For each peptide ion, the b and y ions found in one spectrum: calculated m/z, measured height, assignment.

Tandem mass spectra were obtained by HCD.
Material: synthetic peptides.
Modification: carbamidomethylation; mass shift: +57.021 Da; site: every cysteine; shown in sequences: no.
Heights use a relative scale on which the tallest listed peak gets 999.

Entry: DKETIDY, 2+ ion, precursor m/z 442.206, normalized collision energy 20
#1 {182.081, 964} y1
#2 {244.129, 69} b2
#3 {294.155, 11} b5++
#4 {297.108, 739} y2
#5 {351.669, 127} b6++
#6 {373.172, 66} b3
#7 {410.192, 55} y3
#8 {474.219, 165} b4
#9 {511.240, 6} y4
#10 {587.304, 432} b5
#11 {640.282, 26} y5
#12 {702.330, 999} b6
#13 {768.377, 8} y6

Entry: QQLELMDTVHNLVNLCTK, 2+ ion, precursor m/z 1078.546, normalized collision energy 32
#1 {147.113, 297} y1
#2 {248.160, 371} y2
#3 {257.124, 703} b2
#4 {370.208, 302} b3
#5 {408.191, 695} y3
#6 {499.251, 201} b4
#7 {521.275, 200} y4
#8 {635.318, 977} y5
#9 {734.387, 276} y6
#10 {743.376, 222} b6
#11 {829.424, 270} y14++
#12 {847.471, 291} y7
#13 {950.487, 440} y16++
#14 {961.514, 546} y8
#15 {1098.572, 999} y9
#16 {1197.641, 229} y10
#17 {1298.688, 249} y11
#18 {1413.715, 591} y12
#19 {1544.756, 545} y13
#20 {1657.840, 270} y14
#21 {1786.883, 231} y15

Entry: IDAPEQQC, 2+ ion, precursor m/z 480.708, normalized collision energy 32
#1 {179.048, 999} y1
#2 {229.118, 569} b2
#3 {300.155, 179} b3
#4 {307.107, 114} y2
#5 {397.208, 70} b4
#6 {435.166, 46} y3
#7 {526.251, 125} b5
#8 {661.261, 177} y5
#9 {732.298, 39} y6

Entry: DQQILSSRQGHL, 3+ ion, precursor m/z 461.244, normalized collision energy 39
#1 {132.102, 999} y1
#2 {244.093, 809} b2
#3 {269.161, 549} y2
#4 {326.182, 189} y3
#5 {349.191, 296} y6++
#6 {372.151, 121} b3
#7 {392.707, 466} y7++
#8 {449.249, 256} y8++
#9 {454.241, 141} y4
#10 {610.342, 83} y5
#11 {697.374, 163} y6
#12 {784.406, 708} y7
#13 {897.490, 349} y8

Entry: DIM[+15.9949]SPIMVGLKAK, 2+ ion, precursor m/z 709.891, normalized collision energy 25
#1 {147.113, 50} y1
#2 {218.150, 134} y2
#3 {229.118, 161} b2
#4 {346.245, 141} y3
#5 {376.154, 582} b3
#6 {463.186, 202} b4
#7 {478.802, 99} y9++
#8 {516.350, 276} y5
#9 {595.835, 999} y11++
#10 {601.320, 26} b11++
#11 {615.419, 141} y6
#12 {652.377, 369} y12++
#13 {746.459, 179} y7
#14 {804.363, 32} b7
#15 {903.431, 47} b8
#16 {956.596, 994} y9
#17 {1043.628, 799} y10
#18 {1073.537, 90} b10
#19 {1190.664, 221} y11
#20 {1272.669, 42} b12

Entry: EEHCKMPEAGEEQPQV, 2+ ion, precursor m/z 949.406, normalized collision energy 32
#1 {246.145, 68} y2
#2 {343.198, 999} y3
#3 {396.151, 67} b3
#4 {556.182, 52} b4
#5 {684.277, 65} b5
#6 {778.311, 162} b13++
#7 {815.317, 245} b6
#8 {1112.450, 52} b9
#9 {1555.615, 180} b13

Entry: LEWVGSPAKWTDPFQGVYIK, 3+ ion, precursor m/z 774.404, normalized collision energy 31
#1 {147.113, 280} y1
#2 {243.134, 999} b2
#3 {260.197, 178} y2
#4 {423.260, 267} y3
#5 {429.213, 549} b3
#6 {476.269, 344} y8++
#7 {528.282, 162} b4
#8 {579.350, 173} y5
#9 {707.409, 158} y6
#10 {741.393, 103} y12++
#11 {825.438, 364} y14++
#12 {854.477, 127} y7
#13 {897.465, 695} y16++
#14 {900.441, 83} b16++
#15 {946.999, 513} y17++
#16 {951.530, 950} y8
#17 {1040.039, 326} y18++
#18 {1066.557, 249} y9
#19 {1104.560, 96} y19++
#20 {1167.604, 269} y10
#21 {1353.684, 271} y11